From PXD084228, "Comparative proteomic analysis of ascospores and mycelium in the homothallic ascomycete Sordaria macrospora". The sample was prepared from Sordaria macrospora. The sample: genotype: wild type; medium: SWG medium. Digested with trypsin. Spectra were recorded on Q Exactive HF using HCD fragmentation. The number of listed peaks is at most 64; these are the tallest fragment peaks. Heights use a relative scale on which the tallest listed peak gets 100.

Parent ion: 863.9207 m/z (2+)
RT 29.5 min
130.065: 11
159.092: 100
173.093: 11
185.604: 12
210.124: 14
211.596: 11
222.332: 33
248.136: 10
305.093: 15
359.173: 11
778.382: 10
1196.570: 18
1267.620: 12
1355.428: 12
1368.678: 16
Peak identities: 1267.620 (y_12), 1368.678 (y_13 +T), 173.093 (b_2 +TA), 359.173 (b_3 +W), 159.092 (immonium W)
Candidates: {"TAWTAGADSFDTEVKK": "90%"}
Modifications: none; Theoretical neutral mass: 1725.8210 Da; Mass error: +3.4 ppm; Matched intensity: 51%; Bond coverage: 3 of 15; Protein match: Phosphoenolpyruvate carboxykinase (ATP) (SMACR_00695, A0A8S8ZZC0); Species: Sordaria macrospora; Order not shown by the fragments: T1-A2, A5-K16